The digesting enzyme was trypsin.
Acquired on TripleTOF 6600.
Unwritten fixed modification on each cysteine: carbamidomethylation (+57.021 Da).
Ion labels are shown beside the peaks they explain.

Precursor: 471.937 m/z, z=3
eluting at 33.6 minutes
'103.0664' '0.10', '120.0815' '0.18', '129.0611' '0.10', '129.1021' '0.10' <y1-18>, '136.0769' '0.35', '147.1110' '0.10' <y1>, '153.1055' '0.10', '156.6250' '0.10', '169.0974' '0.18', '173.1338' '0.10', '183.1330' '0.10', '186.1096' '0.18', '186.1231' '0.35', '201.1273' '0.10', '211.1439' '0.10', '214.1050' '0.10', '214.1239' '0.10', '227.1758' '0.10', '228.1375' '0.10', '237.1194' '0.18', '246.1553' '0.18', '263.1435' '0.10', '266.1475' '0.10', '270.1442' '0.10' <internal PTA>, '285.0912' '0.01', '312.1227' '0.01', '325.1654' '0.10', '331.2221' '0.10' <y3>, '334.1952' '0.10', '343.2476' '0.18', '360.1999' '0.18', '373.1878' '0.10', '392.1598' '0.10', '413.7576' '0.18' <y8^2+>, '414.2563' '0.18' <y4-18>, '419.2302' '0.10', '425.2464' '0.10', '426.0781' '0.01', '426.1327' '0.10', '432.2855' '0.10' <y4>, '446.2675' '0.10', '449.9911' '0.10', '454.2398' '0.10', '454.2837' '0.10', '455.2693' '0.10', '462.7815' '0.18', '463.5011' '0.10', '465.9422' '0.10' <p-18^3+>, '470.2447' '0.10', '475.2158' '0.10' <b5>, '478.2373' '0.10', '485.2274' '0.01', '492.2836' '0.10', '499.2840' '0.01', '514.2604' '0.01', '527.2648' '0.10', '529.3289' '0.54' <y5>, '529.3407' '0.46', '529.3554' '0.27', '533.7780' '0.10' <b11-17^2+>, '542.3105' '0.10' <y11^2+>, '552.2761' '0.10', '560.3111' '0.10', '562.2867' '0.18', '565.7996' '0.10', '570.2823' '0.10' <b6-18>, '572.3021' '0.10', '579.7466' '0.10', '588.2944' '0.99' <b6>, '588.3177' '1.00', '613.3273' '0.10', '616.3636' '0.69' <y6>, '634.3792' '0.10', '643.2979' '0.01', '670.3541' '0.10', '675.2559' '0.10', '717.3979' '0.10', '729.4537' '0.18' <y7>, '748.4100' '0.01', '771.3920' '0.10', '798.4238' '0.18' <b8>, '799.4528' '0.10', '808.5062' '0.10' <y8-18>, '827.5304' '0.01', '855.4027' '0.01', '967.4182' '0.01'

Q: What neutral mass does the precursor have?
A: In daltons, 1412.789, from (m/z − 1.00728) × 3.

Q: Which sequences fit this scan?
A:
1. N(+0.98)SKGSLPLSPTAIK (strong)

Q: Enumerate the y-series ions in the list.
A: y1, y3, y4, y5, y6, y7, y8 and y11.

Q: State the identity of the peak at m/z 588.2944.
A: m/z 588.2944 corresponds to b6, i.e. the first 6 residues (NSKGSL), charge 1+.

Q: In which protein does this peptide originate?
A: Beta-xylosidase/alpha-L-arabinofuranosidase 2 (Xyl2_1, A0A438HJJ1), residues 414 to 427; number of other genes with the same peptide: 7.